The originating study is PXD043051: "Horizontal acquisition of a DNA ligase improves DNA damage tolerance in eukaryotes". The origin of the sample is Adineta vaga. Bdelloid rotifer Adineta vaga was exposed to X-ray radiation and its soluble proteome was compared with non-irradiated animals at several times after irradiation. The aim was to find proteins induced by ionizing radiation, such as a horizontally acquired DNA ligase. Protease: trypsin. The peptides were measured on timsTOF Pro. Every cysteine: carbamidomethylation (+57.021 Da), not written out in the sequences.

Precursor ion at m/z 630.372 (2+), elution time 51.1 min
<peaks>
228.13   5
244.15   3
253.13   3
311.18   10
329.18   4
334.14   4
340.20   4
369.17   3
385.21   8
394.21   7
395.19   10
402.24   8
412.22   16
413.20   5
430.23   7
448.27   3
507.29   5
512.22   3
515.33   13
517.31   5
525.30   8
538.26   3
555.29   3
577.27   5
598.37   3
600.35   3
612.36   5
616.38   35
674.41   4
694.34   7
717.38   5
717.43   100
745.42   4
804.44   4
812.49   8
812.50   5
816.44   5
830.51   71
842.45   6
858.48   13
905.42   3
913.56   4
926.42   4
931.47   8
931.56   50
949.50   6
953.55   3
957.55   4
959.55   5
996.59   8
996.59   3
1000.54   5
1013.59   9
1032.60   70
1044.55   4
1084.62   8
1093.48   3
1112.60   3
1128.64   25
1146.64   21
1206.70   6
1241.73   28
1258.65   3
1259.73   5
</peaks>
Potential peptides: {"LNTTLTTLNLR": "tentative", "INTTLTTLNLR": "tentative"}
Ion assignments for the leading candidate: b2 at 228.13; b3-18 at 311.18; b3 at 329.18; y3 at 402.24; b4-18 at 412.22; b4-17 at 413.20; b4 at 430.23; y4 at 515.33; b5-18 at 525.30; y5-18 at 598.37; y5 at 616.38; y6 at 717.43; b7 at 745.42; y7-18 at 812.49; y7 at 830.51; y8-18 at 913.56; y8 at 931.56; y9 at 1032.60; y10-18 at 1128.64; y10 at 1146.64; precursor at 1259.73